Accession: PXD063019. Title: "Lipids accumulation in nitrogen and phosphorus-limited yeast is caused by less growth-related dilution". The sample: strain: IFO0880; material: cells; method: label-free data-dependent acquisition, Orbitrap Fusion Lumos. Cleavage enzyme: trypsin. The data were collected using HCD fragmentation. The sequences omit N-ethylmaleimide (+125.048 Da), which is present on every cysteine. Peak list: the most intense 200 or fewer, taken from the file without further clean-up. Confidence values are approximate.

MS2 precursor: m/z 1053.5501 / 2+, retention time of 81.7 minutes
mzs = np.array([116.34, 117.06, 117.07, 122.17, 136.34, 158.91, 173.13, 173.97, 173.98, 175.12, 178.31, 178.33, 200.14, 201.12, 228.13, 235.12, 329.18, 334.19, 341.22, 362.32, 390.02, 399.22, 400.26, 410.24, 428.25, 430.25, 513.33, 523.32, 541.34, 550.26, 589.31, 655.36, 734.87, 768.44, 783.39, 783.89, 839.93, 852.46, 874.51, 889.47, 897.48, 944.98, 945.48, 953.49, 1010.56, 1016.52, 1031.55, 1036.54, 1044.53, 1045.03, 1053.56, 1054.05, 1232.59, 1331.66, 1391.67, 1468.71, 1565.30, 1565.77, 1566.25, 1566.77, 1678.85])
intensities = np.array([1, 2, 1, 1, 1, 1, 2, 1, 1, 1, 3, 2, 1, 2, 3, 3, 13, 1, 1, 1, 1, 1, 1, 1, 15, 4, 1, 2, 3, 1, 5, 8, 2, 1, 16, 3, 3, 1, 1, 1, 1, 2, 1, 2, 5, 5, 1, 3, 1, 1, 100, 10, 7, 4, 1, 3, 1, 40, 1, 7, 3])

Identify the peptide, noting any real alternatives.
TVQVIPHVTDAIQDWVER (0.99)

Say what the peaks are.
175.12 -> y1; 589.31 -> y4; 1016.52 -> y8; 1232.59 -> y10; 1331.66 -> y11; 1468.71 -> y12; 734.87 -> y12^2; 1565.77 -> y13; 783.39 -> y13^2; 1678.85 -> y14; 839.93 -> y14^2; 889.47 -> y15^2; 953.49 -> y16^2; 201.12 -> b2; 329.18 -> b3; 428.25 -> b4; 541.34 -> b5; 874.51 -> b8; 944.98 -> y16-NH3^2; 410.24 -> b4-H2O; 523.32 -> b5-H2O; 173.13 -> a2; 400.26 -> a4; 1044.53 -> p-H2O^2; 200.14 -> int(VQ-CO); 228.13 -> int(VQ); 235.12 -> int(PH); 334.19 -> int(PHV); 341.22 -> int(QVI); 550.26 -> int(PHVTD); 783.89 -> y13^2 13C; 945.48 -> y16-NH3^2 13C; 1045.03 -> p-H2O^2 13C; 1566.77 -> y13 13C

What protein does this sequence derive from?
CTP synthase (Rt10032_c01g0293, A0A511K8I2, Rhodotorula toruloides), residues 110 to 127 (not unique: other genes encoding it, 3).

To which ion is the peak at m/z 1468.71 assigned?
The annotation at m/z 1468.71 is y12, which stands for the last 12 residues (HVTDAIQDWVER), charge 1+.

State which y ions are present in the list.
y1, y4, y8, y10, y11, y12, y13, y14, y15 and y16.